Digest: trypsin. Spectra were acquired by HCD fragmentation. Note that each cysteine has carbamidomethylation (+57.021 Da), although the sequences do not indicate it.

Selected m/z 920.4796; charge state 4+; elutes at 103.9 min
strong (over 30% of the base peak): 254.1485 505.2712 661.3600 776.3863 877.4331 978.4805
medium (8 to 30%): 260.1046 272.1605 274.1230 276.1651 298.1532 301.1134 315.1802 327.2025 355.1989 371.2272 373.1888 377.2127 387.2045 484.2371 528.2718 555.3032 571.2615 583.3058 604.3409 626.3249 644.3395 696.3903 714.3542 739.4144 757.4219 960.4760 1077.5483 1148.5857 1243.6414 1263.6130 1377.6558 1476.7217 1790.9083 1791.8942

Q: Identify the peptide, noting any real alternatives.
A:
#1 ATVVCLISDFSPSGLEVIWKVNDAVTTDGVQTTR [probable]

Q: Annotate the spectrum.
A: b3-H2O at 254.1485, int VC at 260.1046, b3 at 272.1605, int CL at 274.1230, y2 at 276.1651, int NDA at 301.1134, int WK at 315.1802, int PSGL at 355.1989, b4 at 371.2272, int VCL at 373.1888, y3 at 377.2127, int CLI at 387.2045, int PSGLE at 484.2371, y4 at 505.2712, int PSGLEV at 583.3058, y5 at 604.3409, b6-H2O at 626.3249, b6 at 644.3395, y6 at 661.3600, b7-H2O at 739.4144, b7 at 757.4219, y7 at 776.3863, y8 at 877.4331, y9-H2O at 960.4760, y9 at 978.4805, y10 at 1077.5483, y11 at 1148.5857, y23^2 at 1243.6414, y12 at 1263.6130, b13 at 1377.6558, y14 at 1476.7217, y16 at 1790.9083

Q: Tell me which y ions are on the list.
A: y2, y3, y4, y5, y6, y7, y8, y9, y10, y11, y12, y14, y16 and y23.

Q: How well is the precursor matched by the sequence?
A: Since the calculated m/z is 920.4725, the error works out to +7.7 ppm.

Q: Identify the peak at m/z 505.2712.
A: m/z 505.2712 is due to y4, that is, the last 4 residues (QTTR), charge 1+.